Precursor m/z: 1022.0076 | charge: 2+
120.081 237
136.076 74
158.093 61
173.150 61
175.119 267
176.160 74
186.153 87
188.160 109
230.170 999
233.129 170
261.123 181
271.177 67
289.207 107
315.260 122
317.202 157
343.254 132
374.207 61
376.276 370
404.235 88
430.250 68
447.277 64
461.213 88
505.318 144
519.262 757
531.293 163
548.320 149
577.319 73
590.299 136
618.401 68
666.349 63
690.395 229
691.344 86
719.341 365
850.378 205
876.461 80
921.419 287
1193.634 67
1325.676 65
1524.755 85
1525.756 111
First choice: [TMT6plex]-SSDAEMAVFGEAAPYLR
Posterior probability: 99%
Cleavages seen: 11 of 16 | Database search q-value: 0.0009 | Observed mass: 2042.001 Da
Peak annotations: immonium F at 120.081, immonium Y at 136.076, y1-NH3+ at 158.093, y1+ at 175.119, intact tag at 230.170, PY-CO internal at 233.129, PY internal at 261.123, y2-NH3+ at 271.177, a1+ at 289.207, b1+ at 317.202, PYL internal at 374.207, b2+ at 404.235, b3+ at 519.262, y4-NH3+ at 531.293, y4+ at 548.320, b4+ at 590.299, y6+ at 690.395, a5+ at 691.344, b5+ at 719.341, b6+ at 850.378, y8+ at 876.461, b7+ at 921.419, y11+ at 1193.634, y14+ at 1524.755, y14+ M+1 at 1525.756

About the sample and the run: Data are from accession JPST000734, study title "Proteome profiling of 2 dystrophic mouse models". Species sampled: Mus musculus. Recorded for this sample: strain: C57BL/6 background; material: tibialis anterior muscle; health: mixed: healthy and Duchenne muscular dystrophy models; time: 80 weeks of age; multiplexed genotypes: wild type, mdx, mdx52 (3 mice each); fraction: IEF fraction 22. Enzymatic digestion was performed using trypsin. Measured on Q Exactive (HCD).